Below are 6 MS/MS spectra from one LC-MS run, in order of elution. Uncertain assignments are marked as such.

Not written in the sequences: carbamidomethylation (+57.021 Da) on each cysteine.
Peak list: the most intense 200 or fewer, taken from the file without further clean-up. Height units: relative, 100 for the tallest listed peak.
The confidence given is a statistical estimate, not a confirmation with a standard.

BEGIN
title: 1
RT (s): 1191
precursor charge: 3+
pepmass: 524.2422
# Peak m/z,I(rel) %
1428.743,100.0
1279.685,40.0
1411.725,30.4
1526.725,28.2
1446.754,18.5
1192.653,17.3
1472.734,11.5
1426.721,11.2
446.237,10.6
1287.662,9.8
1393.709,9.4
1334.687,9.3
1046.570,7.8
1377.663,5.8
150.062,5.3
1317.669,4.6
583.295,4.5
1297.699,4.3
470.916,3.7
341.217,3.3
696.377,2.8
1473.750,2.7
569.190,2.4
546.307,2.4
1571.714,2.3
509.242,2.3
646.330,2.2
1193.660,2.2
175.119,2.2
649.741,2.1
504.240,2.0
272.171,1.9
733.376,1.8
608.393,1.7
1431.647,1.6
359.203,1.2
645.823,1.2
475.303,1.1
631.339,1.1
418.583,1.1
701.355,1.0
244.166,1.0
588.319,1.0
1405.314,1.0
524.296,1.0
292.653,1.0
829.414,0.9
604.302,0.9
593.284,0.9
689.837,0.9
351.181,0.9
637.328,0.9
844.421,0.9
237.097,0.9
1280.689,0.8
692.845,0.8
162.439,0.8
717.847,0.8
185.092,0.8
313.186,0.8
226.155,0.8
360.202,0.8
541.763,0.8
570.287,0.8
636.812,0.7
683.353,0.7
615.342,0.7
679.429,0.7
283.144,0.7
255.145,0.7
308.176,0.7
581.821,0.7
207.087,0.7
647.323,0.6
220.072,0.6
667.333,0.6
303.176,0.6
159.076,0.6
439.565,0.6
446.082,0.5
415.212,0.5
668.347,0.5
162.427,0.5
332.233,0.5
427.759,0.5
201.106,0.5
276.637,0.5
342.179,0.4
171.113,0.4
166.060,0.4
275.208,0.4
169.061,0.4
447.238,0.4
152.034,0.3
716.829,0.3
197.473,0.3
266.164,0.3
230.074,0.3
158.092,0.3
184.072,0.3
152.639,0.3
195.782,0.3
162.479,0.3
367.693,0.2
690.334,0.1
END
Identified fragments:
- y1-NH3, 158.09
- y1, 175.12
- y2-NH3, 255.15
- y2, 272.17
- y5-H2O(2+), 283.14
- y3-NH3, 342.18
- y3, 359.20
- y4, 446.24
- y4 M+1, 447.24
- y10-H3PO4(2+), 546.31
- y5, 583.30
- y11-H2O(2+), 636.81
- y11(2+), 645.82
- y6, 696.38
- y11-H3PO4, 1192.65
- y11-H3PO4 M+1, 1193.66
Assignment: LS[Phospho]TGRLS[Phospho]LHSSPR 0.85; alternatively something unlisted 0.15
Modified residues: phosphorylation on S2 and phosphorylation on S7
Elemental formula: C59H105N21O25P2
Intensity explained: 12%

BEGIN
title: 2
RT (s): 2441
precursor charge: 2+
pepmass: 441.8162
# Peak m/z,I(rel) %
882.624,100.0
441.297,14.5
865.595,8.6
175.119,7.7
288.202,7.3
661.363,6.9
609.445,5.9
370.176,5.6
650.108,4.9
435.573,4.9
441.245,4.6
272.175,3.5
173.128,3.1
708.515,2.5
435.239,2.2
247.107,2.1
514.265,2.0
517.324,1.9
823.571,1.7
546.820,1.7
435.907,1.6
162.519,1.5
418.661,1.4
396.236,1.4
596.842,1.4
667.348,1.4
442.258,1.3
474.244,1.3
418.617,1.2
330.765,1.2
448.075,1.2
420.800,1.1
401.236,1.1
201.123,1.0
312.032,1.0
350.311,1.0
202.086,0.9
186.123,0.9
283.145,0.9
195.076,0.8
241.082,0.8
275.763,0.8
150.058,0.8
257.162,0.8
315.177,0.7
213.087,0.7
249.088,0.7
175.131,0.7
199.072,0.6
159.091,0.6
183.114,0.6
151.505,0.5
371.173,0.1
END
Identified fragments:
- y1, 175.12
- y2-NH3, 257.16
- b5, 609.45
- b6, 708.52
- precursor, 882.62
Assignment: RIILIVR 0.70; alternatively something unlisted 0.30

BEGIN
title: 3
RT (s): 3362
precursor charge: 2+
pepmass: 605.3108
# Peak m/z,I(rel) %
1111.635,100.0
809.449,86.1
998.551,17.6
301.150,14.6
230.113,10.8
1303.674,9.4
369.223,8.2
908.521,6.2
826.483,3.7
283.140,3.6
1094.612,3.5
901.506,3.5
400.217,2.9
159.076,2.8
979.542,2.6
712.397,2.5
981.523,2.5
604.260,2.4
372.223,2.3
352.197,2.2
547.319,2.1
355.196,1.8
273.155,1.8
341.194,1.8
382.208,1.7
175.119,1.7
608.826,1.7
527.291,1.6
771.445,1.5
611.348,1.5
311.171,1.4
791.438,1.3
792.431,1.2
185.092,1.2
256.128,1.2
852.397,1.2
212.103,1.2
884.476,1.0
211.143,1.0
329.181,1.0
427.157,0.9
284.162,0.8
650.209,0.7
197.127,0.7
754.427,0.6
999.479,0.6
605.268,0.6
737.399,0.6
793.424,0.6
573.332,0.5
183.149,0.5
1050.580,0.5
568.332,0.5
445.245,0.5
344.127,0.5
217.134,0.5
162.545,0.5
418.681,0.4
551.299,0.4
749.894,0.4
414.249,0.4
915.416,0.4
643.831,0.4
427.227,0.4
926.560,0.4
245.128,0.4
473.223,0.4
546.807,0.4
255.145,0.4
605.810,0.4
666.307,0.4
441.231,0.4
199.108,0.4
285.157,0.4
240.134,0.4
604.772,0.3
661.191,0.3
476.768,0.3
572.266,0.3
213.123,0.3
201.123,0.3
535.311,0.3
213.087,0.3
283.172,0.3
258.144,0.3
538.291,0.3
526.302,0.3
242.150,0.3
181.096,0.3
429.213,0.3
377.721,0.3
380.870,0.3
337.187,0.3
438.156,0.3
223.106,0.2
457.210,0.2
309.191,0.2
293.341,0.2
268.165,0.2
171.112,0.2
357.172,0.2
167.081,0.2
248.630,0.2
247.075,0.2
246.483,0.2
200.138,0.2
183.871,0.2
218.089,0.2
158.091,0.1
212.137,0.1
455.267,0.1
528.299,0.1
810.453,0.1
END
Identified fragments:
- y1-NH3, 158.09
- y1, 175.12
- a2, 183.15
- b2, 211.14
- y3-H3PO4, 341.19
- b7-NH3(2+), 377.72
- b4-H2O, 427.23
- b4, 445.25
- b5-H2O, 526.30
- y5-H3PO4, 568.33
- y5, 666.31
- b7-NH3, 754.43
- b7, 771.45
- y7, 852.40
- y8-H3PO4, 901.51
- y9-H3PO4, 998.55
- y8, 999.48
Assignment: LPFSVARPS[Phospho]R 0.90
Modified residues: phosphorylation on S9
Elemental formula: C51H85N16O16P
Intensity explained: 9%
Probable second peptide in the scan: SAAAVPTLEPPR (2+), giving b2 159.08, b3 230.11, b4 301.15, y3 369.22, b5 400.22, y5 611.35, y6 712.40, y7 809.45, y8 908.52

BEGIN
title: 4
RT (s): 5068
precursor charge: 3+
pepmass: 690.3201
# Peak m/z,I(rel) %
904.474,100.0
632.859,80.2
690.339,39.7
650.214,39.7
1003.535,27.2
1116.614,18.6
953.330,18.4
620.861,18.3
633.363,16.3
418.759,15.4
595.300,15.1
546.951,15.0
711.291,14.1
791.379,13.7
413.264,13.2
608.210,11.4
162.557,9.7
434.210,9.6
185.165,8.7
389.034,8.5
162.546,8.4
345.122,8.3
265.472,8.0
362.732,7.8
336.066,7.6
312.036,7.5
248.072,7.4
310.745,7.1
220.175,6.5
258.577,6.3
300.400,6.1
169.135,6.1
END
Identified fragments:
- internal PSC, 345.12
- y6, 791.38
- y7, 904.47
- b8, 953.33
- y8, 1003.54
- y9, 1116.61
Assignment: SPSCYDNEIVIMNHVYK 0.90
Modified residues: only the fixed ones
Elemental formula: C90H137N23O29S2
Intensity explained: 32%

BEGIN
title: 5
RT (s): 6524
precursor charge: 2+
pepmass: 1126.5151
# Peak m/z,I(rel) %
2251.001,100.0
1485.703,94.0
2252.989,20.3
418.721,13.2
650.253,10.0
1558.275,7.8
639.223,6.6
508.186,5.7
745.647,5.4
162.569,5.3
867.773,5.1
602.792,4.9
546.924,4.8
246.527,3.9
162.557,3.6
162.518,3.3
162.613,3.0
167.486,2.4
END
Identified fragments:
- b4, 508.19
- b5, 639.22
- y12, 1485.70
Assignment: DMFNMKPEWENLNQSNVR 0.60; alternatively something unlisted 0.40

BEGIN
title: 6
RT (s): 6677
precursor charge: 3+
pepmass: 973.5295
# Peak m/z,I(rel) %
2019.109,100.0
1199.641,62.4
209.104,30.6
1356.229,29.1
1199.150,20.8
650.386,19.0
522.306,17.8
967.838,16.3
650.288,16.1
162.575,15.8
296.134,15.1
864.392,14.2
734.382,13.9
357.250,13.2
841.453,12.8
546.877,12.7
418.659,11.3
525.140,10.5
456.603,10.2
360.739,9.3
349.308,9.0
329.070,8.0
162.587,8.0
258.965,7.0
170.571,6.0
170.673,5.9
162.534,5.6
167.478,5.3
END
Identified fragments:
- b2, 209.10
- b3, 296.13
- y3, 357.25
- b5, 522.31
- y21(2+), 1199.15
Assignment: AHSLLFETPPEYQGSRPLPVTIQPLK 0.60; alternatively something unlisted 0.40

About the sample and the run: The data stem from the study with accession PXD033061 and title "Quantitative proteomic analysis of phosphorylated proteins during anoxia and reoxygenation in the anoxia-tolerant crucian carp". organism=Carassius carassius. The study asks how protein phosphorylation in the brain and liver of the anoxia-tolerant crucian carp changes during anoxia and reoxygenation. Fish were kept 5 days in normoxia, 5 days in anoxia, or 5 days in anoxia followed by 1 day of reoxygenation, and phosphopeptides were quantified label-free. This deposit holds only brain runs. The sample: material: brain; extract: phosphopeptides (TiO2 enrichment). Cleavage enzyme: trypsin. Instrument: Q Exactive.